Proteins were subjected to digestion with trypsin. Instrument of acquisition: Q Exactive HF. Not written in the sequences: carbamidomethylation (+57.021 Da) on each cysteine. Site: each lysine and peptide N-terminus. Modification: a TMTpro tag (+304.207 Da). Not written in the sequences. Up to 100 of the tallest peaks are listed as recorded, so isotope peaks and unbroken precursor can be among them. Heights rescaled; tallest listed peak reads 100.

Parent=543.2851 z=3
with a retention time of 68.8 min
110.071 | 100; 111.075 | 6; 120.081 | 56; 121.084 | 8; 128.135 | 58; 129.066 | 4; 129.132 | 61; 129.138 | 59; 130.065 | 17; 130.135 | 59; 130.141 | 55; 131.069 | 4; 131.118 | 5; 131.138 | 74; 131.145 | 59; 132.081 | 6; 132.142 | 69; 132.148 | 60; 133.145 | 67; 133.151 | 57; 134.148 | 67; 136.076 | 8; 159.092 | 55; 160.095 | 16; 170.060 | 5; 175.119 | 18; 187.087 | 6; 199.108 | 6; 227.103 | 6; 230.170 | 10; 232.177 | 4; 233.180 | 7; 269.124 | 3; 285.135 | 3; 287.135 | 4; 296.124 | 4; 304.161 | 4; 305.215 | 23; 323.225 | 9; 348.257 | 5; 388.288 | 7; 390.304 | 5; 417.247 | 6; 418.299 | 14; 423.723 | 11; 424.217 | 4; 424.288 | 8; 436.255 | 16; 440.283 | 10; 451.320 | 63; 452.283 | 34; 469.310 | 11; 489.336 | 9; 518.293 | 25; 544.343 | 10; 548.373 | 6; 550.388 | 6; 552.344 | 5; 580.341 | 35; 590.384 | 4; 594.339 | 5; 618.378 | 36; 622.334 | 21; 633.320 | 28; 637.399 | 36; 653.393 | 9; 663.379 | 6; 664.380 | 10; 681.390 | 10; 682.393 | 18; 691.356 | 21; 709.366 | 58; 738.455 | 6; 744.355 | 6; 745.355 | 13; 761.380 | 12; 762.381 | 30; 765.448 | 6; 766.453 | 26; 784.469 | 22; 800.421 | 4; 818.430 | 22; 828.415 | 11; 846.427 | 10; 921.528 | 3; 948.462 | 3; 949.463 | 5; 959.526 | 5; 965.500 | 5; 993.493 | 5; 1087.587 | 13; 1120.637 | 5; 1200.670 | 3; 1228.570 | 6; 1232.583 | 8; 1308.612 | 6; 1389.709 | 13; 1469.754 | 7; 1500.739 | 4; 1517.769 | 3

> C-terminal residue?
The residue is arginine (R).

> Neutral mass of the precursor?
1626.833 Da, i.e. (m/z − 1.00728) × 3.

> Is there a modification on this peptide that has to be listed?
Nope.

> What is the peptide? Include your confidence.
FQTWQDTLER, 99%

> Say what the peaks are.
175.119 is y1 | 304.161 is y2 | 417.247 is y3 | 518.293 is y4 | 633.320 is y5 | 761.380 is y6 | 452.283 is b1 | 580.341 is b2 | 681.390 is b3 | 287.135 is y2-NH3 | 744.355 is y6-NH3 | 663.379 is b3-H2O | 424.288 is a1 | 552.344 is a2 | 653.393 is a3 | 120.081 is immonium F | 159.092 is immonium W | 305.215 is intact tag | 128.135 is tag reporter | 129.132 is tag reporter | 129.138 is tag reporter | 130.135 is tag reporter | 130.141 is tag reporter | 131.138 is tag reporter | 131.145 is tag reporter | 132.142 is tag reporter | 132.148 is tag reporter | 133.145 is tag reporter | 133.151 is tag reporter | 134.148 is tag reporter | 121.084 is immonium F 13C | 160.095 is immonium W 13C

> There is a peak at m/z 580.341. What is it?
The peak at m/z 580.341 belongs to b2, i.e. the first 2 residues (FQ), charge 1+.